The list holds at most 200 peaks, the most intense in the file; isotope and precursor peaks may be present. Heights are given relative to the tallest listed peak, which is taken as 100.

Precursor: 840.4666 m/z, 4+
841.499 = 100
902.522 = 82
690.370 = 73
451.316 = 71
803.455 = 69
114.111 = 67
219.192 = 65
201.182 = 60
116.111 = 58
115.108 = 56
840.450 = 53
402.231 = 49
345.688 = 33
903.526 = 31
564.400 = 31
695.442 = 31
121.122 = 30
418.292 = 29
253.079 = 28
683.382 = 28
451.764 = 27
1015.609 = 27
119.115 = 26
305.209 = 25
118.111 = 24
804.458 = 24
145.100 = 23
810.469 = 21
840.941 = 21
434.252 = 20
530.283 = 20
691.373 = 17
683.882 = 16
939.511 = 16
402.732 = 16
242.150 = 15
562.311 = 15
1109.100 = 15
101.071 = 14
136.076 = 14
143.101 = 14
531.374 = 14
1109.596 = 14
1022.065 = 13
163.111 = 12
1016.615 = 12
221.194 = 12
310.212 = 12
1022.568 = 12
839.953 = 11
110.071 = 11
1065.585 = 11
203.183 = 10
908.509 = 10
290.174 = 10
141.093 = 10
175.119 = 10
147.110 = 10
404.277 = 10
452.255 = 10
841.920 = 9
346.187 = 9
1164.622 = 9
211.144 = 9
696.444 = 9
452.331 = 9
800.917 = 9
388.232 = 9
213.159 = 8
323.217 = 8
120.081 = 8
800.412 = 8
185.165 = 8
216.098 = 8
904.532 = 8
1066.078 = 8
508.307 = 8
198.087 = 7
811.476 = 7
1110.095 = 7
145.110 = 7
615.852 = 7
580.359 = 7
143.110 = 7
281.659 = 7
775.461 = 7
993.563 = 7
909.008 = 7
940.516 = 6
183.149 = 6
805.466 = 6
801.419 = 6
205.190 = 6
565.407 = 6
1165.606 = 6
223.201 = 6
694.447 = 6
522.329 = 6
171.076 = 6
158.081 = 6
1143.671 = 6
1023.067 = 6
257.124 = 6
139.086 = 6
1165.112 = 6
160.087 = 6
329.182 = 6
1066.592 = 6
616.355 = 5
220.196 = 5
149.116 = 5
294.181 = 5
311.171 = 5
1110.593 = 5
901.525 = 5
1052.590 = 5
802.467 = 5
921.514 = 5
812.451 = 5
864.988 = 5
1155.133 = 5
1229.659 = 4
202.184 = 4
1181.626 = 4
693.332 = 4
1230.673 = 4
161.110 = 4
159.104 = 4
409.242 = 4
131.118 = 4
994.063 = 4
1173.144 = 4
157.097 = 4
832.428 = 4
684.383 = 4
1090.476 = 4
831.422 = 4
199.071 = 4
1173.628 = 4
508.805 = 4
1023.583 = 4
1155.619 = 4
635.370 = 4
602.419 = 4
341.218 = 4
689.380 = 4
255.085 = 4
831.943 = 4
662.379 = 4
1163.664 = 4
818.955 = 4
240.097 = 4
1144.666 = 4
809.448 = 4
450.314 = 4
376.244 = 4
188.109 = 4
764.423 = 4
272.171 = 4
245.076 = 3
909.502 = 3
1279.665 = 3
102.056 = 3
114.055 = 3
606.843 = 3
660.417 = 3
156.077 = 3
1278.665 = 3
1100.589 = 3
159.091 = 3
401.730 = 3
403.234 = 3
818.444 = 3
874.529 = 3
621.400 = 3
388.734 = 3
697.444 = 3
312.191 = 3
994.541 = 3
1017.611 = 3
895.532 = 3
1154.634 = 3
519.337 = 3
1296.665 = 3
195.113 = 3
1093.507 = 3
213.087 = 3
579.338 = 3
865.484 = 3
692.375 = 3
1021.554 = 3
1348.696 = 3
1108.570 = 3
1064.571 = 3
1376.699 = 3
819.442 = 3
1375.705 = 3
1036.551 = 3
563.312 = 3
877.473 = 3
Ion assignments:
101.071 → imm. Q
102.056 → imm. E
114.111 → reporter ion
115.108 → reporter ion
116.111 → reporter ion
118.111 → reporter ion
119.115 → reporter ion
121.122 → reporter ion
311.171 → int(IQS-18)
329.182 → int(IQS)
341.218 → int(QIV)
434.252 → b1
451.316 → y1
562.311 → b2
563.312 → b2 M+1
564.400 → y2
565.407 → y2 M+1
662.379 → y12^3
690.370 → b3
691.373 → b3 M+1
692.375 → b3 M+2
695.442 → y3
696.444 → y3 M+1
697.444 → y3 M+2
775.461 → a4
803.455 → b4
804.458 → b4 M+1
805.466 → b4 M+2
874.529 → a5
902.522 → b5
903.526 → b5 M+1
904.532 → b5 M+2
1015.609 → b6
1016.615 → b6 M+1
1017.611 → b6 M+2
1143.671 → b7
1144.666 → b7 M+1
1154.634 → b16^2
1155.133 → b16^2 M+1
1278.665 → y8-17
1279.665 → y8-17 M+1
Candidates:
1. (itraq8)-EQQIVIQSSGGLSK(itraq8)DEIENMIK(itraq8) - probable
PTMs: an iTRAQ 8-plex tag on the N-terminus, an iTRAQ 8-plex tag on K14 and an iTRAQ 8-plex tag on K22
Precursor error: -6.2 ppm
Intensity explained: 37%
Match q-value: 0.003
Observed mass: 3357.837 Da
Order not fixed by the main ion series: S8-G10, G11-E16, I17-N19

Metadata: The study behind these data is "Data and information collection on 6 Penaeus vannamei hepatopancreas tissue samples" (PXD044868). The analysed material came from Penaeus vannamei. The sample: material: hepatopancreas; treatment: white spot syndrome virus infection; time: 12 h post infection. For digestion, trypsin was used. Analysis was carried out on Q Exactive HF.